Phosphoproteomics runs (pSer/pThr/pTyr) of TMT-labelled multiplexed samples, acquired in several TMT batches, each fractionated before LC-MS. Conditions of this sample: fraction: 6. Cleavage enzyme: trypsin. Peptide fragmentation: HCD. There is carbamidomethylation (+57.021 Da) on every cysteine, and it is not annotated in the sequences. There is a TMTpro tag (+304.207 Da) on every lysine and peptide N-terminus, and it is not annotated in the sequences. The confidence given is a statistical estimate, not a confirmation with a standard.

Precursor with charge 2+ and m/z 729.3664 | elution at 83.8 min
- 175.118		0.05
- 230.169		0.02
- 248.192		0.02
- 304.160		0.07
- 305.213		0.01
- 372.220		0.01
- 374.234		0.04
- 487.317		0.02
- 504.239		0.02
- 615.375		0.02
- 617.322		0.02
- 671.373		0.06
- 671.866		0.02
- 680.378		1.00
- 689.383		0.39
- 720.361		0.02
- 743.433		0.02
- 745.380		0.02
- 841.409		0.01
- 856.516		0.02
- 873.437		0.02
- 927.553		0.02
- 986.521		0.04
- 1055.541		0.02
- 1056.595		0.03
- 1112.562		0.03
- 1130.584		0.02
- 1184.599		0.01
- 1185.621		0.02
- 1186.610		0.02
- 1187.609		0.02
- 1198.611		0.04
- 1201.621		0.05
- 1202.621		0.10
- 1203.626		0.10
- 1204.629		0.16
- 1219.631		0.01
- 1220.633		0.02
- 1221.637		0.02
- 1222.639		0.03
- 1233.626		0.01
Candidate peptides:
1. S(ph)LQQLAEER [almost certain]
Molecular formula: C52[13C]7H102N15[15N]2O23P
Calculated monoisotopic mass: 1456.7248 Da
Precursor mass error: -4.5 ppm
Share of listed intensity explained: 53%
What each peak is: 175.118 y1 +R; 304.160 y2 +E; 504.239 y4 +AE; 617.322 y5 +L; 745.380 y6 +Q; 873.437 y7 +Q; 986.521 y8 +L; 841.409 b4; 487.317 b2-H3PO4; 615.375 b3-H3PO4; 743.433 b4-H3PO4; 856.516 b5-H3PO4; 927.553 b6-H3PO4; 1056.595 b7-H3PO4; 680.378 precursor-H3PO4++; 720.361 precursor-H2O++; 305.213 tag ion